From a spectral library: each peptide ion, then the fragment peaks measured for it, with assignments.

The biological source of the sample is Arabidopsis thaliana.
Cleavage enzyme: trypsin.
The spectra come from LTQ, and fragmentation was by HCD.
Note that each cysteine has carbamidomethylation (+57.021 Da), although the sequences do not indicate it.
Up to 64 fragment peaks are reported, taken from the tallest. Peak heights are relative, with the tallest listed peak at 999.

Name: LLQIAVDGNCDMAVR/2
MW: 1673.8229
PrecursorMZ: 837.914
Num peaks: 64
101.071 614 immonium Q
110.071 99
120.081 146
129.102 154
136.075 561
147.112 160
175.119 464 y1
185.128 124
197.128 90
199.180 347 a2
212.102 214
214.155 215
215.103 122
216.097 205
217.080 140
221.091 114
227.175 359 b2
228.134 101
242.149 378
262.139 116
282.144 91
298.212 100
300.154 127
313.186 140 int QIA
319.161 89
328.186 231
341.144 145
355.233 999 b3
375.224 116
426.278 146
427.256 123
445.210 192
454.224 95
463.222 90
467.261 187
468.320 108 b4
476.265 181 y4
539.359 102 b5
585.372 669
648.309 93
715.830 111 y13-H2O++
778.422 152
780.429 89
828.943 110
875.422 163
876.424 187
922.385 494 y8
927.525 162
937.484 129
992.559 97
993.547 94
1026.601 90
1037.411 650 y9
1079.583 91
1089.524 118
1092.513 96
1094.570 115
1133.554 136
1136.480 490 y10
1174.577 115
1193.624 124
1207.517 652 y11
1220.676 146
1320.603 298 y12
Chance of being right: 90%